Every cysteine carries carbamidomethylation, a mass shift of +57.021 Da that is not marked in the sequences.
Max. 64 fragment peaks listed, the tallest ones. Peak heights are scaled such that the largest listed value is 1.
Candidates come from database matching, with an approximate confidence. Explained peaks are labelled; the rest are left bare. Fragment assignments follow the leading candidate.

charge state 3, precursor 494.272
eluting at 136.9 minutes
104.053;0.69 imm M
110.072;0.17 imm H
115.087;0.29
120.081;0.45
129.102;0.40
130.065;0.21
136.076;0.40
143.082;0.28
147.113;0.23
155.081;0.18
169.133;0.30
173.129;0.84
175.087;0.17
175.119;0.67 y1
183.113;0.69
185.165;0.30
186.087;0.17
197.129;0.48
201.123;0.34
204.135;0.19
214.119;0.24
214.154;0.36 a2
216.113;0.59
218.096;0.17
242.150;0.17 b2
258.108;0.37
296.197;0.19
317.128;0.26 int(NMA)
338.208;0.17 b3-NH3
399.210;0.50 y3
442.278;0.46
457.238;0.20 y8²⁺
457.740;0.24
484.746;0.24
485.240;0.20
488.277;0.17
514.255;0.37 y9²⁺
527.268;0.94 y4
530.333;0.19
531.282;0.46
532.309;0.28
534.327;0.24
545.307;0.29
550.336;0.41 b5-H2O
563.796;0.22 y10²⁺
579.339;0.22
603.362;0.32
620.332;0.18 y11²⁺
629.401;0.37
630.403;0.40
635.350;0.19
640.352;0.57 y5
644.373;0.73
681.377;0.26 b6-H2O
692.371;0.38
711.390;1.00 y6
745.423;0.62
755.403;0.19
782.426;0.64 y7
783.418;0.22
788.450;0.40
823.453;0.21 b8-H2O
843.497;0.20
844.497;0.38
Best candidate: QLLVNMAAIQSHR, 90%
Modified residues: none
Theoretical neutral mass: 1479.7980 Da
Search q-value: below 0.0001
Measured neutral mass: 1479.794 Da

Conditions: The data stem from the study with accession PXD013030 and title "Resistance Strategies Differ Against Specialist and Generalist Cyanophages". Sample details: organism: Synechococcus; treatment: cyanophage infection. Digestion of the proteins employed trypsin. Fragment spectra were generated by HCD and measured on Q Exactive.